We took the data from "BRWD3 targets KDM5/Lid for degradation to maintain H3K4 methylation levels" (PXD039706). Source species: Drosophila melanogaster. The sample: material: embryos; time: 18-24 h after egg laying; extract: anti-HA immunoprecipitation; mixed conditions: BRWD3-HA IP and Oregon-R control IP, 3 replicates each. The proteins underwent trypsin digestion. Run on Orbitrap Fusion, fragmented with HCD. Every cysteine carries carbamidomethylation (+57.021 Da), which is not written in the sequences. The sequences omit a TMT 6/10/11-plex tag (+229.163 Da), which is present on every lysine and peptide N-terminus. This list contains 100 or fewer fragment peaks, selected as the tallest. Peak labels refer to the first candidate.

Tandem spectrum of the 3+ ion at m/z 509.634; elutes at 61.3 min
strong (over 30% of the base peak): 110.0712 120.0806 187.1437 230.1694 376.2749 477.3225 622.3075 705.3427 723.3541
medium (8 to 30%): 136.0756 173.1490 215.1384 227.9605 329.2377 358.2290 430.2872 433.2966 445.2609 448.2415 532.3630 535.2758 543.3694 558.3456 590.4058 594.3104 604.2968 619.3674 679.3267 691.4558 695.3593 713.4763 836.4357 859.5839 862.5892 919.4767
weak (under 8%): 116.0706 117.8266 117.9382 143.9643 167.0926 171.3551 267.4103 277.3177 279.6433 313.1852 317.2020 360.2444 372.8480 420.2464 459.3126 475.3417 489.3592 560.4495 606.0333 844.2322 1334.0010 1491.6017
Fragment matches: 376.2749: y1 +K; 477.3225: y2 +T; 590.4058: y3 +L; 691.4558: y4 +T; 317.2020: b1 +S; 448.2415: b2 +M; 535.2758: b3 +S; 622.3075: b4 +S; 723.3541: b5 +T; 836.4357: b6 +L; 459.3126: y2-H2O; 604.2968: b4-H2O; 705.3427: b5-H2O; 919.4767: b7-H2O; 420.2464: a2; 594.3104: a4; 695.3593: a5; 187.1437: internal TL-CO; 215.1384: internal TL; 230.1694: intact tag
Putative peptide: SMSSTLTLTK [almost certain, 99%]
Molecular formula: C60[13C]8H121N13[15N]2O21S; Share of listed intensity explained: 61%; Backbone bonds with an ion: 9 of 9; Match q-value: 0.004; Observed mass: 1525.880 Da; Peptide ends: one end was not made by the enzyme; Stretches of unproven order: none